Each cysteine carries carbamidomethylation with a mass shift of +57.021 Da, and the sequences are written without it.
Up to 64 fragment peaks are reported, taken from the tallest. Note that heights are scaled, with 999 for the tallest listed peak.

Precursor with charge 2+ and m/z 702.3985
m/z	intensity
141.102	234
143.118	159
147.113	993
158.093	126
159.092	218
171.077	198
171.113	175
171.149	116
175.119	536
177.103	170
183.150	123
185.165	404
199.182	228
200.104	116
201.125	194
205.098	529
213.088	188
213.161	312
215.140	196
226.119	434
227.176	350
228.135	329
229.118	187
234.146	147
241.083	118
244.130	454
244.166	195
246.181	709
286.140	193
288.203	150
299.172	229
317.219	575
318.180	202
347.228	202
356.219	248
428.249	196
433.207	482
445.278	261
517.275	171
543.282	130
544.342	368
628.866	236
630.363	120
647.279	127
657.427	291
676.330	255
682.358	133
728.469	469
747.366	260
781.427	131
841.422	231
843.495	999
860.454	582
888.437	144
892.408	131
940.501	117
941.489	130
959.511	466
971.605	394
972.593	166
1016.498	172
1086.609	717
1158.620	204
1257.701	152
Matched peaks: 147.113 (y1); 246.181 (y2); 317.219 (y3); 445.278 (y4); 544.342 (y5); 657.427 (y6); 728.469 (y7); 843.495 (y8); 971.605 (y9); 1086.609 (y10); 628.866 (y12²⁺); 205.098 (b2); 318.180 (b3); 433.207 (b4); 676.330 (b6); 747.366 (b7); 860.454 (b8); 959.511 (b9); 1158.620 (b11); 1257.701 (b12); 428.249 (y4-NH3); 356.219 (y7-NH3²⁺); 177.103 (a2); 143.118 (internal GI-CO); 171.113 (internal GI); 185.165 (internal IV-CO); 200.104 (internal QA); 201.125 (internal ID-CO); 213.161 (internal IV); 228.135 (internal VQ); 229.118 (internal ID); 244.130 (internal DK); 286.140 (internal GID); 299.172 (internal VQA)
Call: FGIDKDAIVQAVK, probability 0.99
Share of listed intensity explained: 69%
Bonds covered: 12 of 12
Source protein: Transketolase (Tkt, P50137)
Protein's organism: Rattus norvegicus

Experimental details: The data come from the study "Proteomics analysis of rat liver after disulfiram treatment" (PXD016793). Material from Rattus norvegicus was analysed. The proteins had been digested by trypsin. Fragmentation was carried out by HCD, with Q Exactive as the instrument.